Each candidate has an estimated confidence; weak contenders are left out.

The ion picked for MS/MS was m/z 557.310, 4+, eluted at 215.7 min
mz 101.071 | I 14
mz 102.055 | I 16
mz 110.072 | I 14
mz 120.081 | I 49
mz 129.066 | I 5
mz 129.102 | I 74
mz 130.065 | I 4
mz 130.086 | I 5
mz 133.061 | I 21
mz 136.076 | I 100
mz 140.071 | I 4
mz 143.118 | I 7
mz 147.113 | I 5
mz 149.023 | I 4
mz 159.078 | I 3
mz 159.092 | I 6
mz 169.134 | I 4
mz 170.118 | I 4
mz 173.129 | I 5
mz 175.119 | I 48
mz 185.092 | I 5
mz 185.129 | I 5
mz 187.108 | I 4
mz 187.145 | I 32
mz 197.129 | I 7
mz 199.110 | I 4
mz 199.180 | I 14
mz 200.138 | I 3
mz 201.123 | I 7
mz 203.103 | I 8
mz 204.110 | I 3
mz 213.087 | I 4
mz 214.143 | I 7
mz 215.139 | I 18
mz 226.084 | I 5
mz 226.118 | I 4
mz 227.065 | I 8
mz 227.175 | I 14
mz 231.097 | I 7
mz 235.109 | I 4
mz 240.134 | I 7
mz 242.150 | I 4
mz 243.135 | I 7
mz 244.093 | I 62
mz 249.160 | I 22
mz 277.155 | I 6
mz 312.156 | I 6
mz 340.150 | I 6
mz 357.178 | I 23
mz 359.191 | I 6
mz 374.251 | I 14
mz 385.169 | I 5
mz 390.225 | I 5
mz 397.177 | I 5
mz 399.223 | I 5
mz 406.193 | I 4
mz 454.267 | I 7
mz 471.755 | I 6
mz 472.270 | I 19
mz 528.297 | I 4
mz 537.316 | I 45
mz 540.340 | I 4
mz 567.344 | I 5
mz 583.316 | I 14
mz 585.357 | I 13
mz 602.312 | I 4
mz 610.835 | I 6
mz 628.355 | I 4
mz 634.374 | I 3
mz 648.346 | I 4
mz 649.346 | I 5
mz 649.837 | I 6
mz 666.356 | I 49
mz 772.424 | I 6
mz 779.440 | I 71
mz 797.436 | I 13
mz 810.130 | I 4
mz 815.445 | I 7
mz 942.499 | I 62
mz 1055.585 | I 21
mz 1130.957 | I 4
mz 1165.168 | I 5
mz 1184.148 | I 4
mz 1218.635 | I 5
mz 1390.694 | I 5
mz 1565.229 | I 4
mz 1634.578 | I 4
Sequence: TEKLLETIDQLYLEYAKR 0.90
Modifications: none
Formula: C101H164N24O32
Calculated monoisotopic mass: 2225.1943 Da
Bond coverage: 13 of 17
Taxon: Homo sapiens
Peak labels:
  136.076 Imm-Y
  779.440 y6
  244.093 int(DQ)
  942.499 y7
  666.356 y5
  175.119 y1
  537.316 y4
  187.145 int(TI-CO)
  357.178 int(IDQ)
  249.160 int(LY-CO)
  1055.585 y8
  472.270 b4
  215.139 int(TI)
  102.055 Imm-E
  101.071 Imm-Q
  199.180 int(LL-CO)
  583.316 y9-H2O 2+
  227.175 int(LL)
  374.251 y3
  797.436 b7-H2O
  585.357 b5
  203.103 a2
  815.445 b7
  197.129 int(TI-H2O)
  454.267 b4-H2O
  243.135 int(LE)
  231.097 b2
  277.155 int(LY)
  471.755 y7 2+
  772.424 b13-NH3 2+
  359.191 b3
  649.837 y10 2+
  399.223 b7-H2O 2+
  567.344 b5-H2O
  390.225 y6 2+
  213.087 b2-H2O
  648.346 y5-H2O
  528.297 y8 2+
  406.193 int(YLE)
  242.150 int(QL)
  235.109 int(YA)
  200.138 int(AK)

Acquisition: Species sampled: Homo sapiens. Sample conditions: material: primary fibroblasts; treatment: untreated control; extract: cytoplasmic fraction; method: LC-MS/MS data-dependent, Q Exactive, label-free. The protease used was trypsin. Tandem mass spectra were obtained by HCD.